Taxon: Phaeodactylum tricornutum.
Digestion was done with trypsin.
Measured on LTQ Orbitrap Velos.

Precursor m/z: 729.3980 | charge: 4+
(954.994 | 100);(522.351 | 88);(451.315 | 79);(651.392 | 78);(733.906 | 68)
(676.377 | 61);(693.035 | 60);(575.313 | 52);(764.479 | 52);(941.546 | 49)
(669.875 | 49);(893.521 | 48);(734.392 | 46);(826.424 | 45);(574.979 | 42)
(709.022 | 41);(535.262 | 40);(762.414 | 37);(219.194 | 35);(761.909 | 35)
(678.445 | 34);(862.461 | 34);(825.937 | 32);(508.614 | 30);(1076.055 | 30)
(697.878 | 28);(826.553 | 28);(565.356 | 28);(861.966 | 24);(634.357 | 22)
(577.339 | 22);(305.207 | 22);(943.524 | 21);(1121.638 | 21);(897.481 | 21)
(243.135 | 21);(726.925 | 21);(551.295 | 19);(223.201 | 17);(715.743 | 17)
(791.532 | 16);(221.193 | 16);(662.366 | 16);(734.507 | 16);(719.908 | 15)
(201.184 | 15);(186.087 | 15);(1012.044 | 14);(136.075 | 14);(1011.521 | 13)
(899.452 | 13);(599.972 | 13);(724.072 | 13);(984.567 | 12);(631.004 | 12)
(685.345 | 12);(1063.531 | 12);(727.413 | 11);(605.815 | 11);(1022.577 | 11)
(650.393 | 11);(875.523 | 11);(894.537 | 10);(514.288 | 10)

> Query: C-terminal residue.
Residue: lysine (K).

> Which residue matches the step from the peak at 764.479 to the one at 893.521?
Delta = 129.042; match: glutamate (E) (residue mass 129.043).

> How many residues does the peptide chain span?
Residues: 22.

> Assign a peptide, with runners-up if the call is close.
* [+304.2054]-IM[+15.9949]IHQPLGGAQGQAADIEIQ[+0.9840]AK[+304.2054] | fairly confident

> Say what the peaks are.
451.315 [y1], 522.351 [y2], 651.392 [y3], 764.479 [y4], 893.521 [y5], 1121.638 [y7], 943.524 [b5], 577.339 [b7++], 634.357 [b9++], 669.875 [b10++], 733.906 [b11++], 762.414 [b12++], 861.966 [b14++], 897.481 [b15++], 954.994 [b16++], 1076.055 [b18++], 1022.577 [b6-H2O], 186.087 [int. QG], 243.135 [int. IE], 862.461 [b14++ iso1]

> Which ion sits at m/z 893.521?
The ion at m/z 893.521 is y5, corresponding to the last 5 residues (EIQAK), charge 1+.

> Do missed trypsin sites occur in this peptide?
Zero.

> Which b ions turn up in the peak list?
b5, b7, b9, b10, b11, b12, b14, b15, b16 and b18.